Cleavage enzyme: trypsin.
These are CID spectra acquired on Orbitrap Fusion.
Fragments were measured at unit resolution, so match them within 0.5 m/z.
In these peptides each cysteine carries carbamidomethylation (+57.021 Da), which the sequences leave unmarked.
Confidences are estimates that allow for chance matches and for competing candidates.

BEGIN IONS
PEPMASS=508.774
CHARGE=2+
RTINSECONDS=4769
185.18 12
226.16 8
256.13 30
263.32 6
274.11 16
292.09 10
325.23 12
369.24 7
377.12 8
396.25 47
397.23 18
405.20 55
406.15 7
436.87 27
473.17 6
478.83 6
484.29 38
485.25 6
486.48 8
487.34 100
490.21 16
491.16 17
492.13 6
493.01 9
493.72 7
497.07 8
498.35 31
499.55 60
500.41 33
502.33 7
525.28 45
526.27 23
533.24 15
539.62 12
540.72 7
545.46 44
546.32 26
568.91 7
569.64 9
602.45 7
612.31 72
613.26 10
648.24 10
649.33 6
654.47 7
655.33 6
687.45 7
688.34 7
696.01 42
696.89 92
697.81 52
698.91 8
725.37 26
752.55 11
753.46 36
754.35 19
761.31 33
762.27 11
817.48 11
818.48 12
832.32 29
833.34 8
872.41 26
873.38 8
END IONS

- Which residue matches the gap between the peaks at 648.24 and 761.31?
  Spacing 113.07 -> leucine or isoleucine (L/I), residue mass 113.08.

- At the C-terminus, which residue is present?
  Arginine, written R.

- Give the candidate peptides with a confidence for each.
  YVNVGDLAR[Label:13C(6)15N(4)]
Est. probability: 98%

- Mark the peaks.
    499.55 prec-18^2
  484.29 y4
  761.31 b7
  256.13 y2
  832.32 b8
  754.35 y7
  533.24 b5
  185.18 y1
  762.27 b7 M+1
  648.24 b6
  377.12 b3
  833.34 b8 M+1
  369.24 y3
  485.25 y4 M+1

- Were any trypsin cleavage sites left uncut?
  The peptide contains none.

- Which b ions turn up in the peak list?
  b3, b5, b6, b7 and b8.

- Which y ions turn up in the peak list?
  y1, y2, y3, y4 and y7.